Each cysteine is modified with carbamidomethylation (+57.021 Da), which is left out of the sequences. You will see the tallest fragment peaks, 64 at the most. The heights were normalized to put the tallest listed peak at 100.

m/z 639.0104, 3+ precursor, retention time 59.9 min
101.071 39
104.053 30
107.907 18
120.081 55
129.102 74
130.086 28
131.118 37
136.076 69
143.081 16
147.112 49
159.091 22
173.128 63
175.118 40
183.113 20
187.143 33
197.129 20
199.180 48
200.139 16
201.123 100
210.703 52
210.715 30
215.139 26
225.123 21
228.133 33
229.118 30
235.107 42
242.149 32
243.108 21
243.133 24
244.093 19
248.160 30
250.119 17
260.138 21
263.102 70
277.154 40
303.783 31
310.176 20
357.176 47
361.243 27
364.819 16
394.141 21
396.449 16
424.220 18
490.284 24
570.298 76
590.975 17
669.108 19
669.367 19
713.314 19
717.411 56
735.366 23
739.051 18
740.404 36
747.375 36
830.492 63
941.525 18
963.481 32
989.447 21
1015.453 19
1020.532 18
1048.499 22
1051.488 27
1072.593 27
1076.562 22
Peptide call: LQDSTANLNQLNLELTK - confident, 99%
Precursor mass error: +1.9 ppm; Explained intensity: 27%; Backbone bonds with an ion: 9 of 16; Order taken from the database: L1-Q2, S4-L8, N9-Q10, N12-L13
Interpreted peaks: 101.071 is imm Q | 129.102 is y1-H2O | 130.086 is y1-NH3 | 147.112 is y1 | 225.123 is b2-NH3 | 242.149 is b2 | 248.160 is y2 | 357.176 is b3 | 361.243 is y3 | 490.284 is y4 | 713.314 is b7-NH3 | 717.411 is y6 | 830.492 is y7 | 941.525 is y8-NH3 | 1072.593 is y9

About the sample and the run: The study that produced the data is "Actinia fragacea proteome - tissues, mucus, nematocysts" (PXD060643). Material from Actinia fragacea was analysed. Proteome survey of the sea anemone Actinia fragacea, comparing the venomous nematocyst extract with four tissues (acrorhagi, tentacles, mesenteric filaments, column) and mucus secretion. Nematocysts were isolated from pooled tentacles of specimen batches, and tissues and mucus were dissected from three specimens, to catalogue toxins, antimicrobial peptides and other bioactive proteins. Experimental condition: material: nematocysts; extract: SDT buffer protein extract, trypsin digest. The protein sample was treated with trypsin for digestion. The peptides were measured on Q Exactive HF.